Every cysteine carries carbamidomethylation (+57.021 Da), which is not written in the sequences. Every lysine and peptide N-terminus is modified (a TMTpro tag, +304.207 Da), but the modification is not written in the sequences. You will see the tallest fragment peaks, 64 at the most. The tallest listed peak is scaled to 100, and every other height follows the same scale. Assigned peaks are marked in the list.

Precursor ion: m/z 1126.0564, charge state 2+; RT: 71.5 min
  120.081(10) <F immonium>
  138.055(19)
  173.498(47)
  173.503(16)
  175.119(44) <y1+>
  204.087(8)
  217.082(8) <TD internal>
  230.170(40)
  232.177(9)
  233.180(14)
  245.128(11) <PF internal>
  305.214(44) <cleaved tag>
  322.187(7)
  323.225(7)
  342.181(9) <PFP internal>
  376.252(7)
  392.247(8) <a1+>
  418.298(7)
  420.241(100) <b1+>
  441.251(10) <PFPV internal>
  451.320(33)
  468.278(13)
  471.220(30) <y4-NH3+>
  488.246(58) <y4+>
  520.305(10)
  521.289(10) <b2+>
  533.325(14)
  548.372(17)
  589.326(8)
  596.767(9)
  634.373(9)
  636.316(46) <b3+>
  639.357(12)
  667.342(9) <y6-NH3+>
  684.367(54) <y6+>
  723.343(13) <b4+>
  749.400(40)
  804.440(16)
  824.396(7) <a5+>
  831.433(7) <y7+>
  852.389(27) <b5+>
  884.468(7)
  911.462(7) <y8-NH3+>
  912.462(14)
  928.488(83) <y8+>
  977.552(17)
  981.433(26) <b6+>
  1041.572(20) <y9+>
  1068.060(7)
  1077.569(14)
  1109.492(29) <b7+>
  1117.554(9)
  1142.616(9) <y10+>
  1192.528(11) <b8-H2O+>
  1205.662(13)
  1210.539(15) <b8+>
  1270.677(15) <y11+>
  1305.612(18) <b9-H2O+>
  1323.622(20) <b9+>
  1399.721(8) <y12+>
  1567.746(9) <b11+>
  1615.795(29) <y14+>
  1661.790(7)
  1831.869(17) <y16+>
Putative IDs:
#1 DTDSEEQTLPFPVPSER	high, 99%
Chemical formula: C91[13C]7H152N22[15N]2O36
Bond coverage: 13 of 16
Protein's organism: Rattus norvegicus

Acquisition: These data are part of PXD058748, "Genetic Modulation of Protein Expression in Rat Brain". The sample under study is from Rattus norvegicus. Experimental condition: material: whole brain. The protease used was trypsin. Note that the data were acquired on Orbitrap Fusion with HCD fragmentation.